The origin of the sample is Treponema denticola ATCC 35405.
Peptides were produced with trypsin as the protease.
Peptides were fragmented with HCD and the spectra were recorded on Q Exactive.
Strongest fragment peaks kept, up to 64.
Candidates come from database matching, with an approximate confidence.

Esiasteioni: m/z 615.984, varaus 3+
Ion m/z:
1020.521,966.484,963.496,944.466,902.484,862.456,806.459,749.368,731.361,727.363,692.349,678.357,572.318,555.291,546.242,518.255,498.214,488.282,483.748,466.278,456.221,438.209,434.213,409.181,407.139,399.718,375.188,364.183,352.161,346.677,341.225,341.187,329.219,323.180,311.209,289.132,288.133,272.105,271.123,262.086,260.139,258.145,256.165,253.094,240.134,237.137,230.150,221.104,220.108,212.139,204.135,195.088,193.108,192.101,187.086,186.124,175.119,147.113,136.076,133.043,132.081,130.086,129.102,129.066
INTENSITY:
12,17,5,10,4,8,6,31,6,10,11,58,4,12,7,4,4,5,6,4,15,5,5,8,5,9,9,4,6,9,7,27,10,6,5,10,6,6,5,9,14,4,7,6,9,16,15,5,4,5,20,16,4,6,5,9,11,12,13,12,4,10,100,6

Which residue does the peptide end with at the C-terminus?
It is lysine (K).

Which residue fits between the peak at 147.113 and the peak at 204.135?
The step is 57.022; glycine (G) has residue mass 57.021 and matches it.

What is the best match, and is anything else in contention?
TKVHM[+15.9949]NVGTIGHVDHGK - secure

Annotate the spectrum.
129.10	y1-H2O
130.09	y1-NH3
147.11	y1
186.12	y2-H2O
204.14	y2
212.14	b2-H2O
230.15	b2
240.13	internal-VGT-H2O
258.15	internal-VGT
311.21	b3-H2O
329.22	b3
346.68	y6^2+
352.16	internal-HVD
364.18	b6^2+
375.19	y7^2+
409.18	internal-GHVD
438.21	y4-H2O
456.22	y4
466.28	b4
483.75	b9-H2O^2+
498.21	internal-VHM[+15.9949]N
555.29	y5
692.35	y6
727.36	b6
731.36	y7-H2O
749.37	y7
862.46	y8
963.50	y9
966.48	b9-H2O
1020.52	y10

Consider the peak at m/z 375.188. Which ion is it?
m/z 375.188 represents y7^2+, namely the last 7 residues (GHVDHGK), charge 2+.

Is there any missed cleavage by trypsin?
1 (after K2).

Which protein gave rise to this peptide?
Elongation factor Tu (tuf, Q73PN3), residues 9 to 25.